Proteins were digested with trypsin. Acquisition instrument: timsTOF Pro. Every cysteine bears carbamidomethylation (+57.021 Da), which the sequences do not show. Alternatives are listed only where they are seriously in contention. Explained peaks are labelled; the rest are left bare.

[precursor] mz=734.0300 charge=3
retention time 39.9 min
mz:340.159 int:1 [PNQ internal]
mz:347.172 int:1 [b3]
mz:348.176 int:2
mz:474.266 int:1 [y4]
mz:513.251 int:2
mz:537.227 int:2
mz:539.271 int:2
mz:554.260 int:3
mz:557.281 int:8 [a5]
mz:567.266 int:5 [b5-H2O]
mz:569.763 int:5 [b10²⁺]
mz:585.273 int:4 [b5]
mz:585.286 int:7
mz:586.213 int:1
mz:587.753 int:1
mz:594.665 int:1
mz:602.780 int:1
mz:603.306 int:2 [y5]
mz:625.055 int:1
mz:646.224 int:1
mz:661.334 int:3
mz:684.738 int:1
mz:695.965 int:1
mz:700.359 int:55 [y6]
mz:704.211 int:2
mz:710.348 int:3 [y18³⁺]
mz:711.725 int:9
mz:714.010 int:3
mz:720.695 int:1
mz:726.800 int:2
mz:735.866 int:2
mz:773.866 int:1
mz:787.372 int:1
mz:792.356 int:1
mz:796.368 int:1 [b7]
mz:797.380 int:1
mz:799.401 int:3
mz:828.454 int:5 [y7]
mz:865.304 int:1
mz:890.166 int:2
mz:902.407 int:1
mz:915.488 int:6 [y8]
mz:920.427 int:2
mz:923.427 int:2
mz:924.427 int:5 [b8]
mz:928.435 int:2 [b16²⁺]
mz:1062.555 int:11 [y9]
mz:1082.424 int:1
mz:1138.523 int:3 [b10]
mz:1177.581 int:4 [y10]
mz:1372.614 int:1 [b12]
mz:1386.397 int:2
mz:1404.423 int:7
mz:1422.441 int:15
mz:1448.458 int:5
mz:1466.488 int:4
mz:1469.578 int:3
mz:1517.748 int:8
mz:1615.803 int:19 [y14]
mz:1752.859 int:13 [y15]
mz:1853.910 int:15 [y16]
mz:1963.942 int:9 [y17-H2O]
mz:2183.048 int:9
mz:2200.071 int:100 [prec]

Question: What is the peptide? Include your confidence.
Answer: AFQTHPNQVDFSKPEEAVR, 99%